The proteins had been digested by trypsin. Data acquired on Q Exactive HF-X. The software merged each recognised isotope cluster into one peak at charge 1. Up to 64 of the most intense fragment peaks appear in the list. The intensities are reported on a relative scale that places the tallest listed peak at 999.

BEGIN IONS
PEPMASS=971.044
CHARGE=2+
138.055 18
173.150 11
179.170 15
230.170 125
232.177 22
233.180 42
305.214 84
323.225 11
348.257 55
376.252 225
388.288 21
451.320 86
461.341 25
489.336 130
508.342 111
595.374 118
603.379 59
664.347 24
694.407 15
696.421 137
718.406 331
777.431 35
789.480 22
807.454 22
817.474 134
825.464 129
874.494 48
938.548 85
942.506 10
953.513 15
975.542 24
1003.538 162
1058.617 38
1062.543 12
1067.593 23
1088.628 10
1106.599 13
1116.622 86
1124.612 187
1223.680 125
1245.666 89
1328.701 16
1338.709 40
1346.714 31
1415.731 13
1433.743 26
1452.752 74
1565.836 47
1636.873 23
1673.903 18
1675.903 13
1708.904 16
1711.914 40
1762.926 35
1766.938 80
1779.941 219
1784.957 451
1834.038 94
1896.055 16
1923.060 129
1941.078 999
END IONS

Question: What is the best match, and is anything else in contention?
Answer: (+304.21)-AINDVGEIETSGK(+304.21)
ID confidence: 0.99

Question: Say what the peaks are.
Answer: 305.214 (tag ion), 348.257 (a1), 376.252 (b1), 451.320 (y1), 461.341 (a2), 489.336 (b2), 508.342 (y2), 595.374 (y3), 603.379 (b3), 696.421 (y4), 718.406 (b4), 789.480 (a5), 807.454 (y5-H2O), 817.474 (b5), 825.464 (y5), 874.494 (b6), 938.548 (y6), 975.542 (a7), 1003.538 (b7), 1067.593 (y7), 1088.628 (a8), 1106.599 (y8-H2O), 1116.622 (b8), 1124.612 (y8), 1223.680 (y9), 1245.666 (b9), 1328.701 (b10-H2O), 1338.709 (y10), 1346.714 (b10), 1415.731 (b11-H2O), 1433.743 (b11), 1452.752 (y11), 1565.836 (y12), 1941.078 (p)

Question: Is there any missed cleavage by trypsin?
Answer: There are none.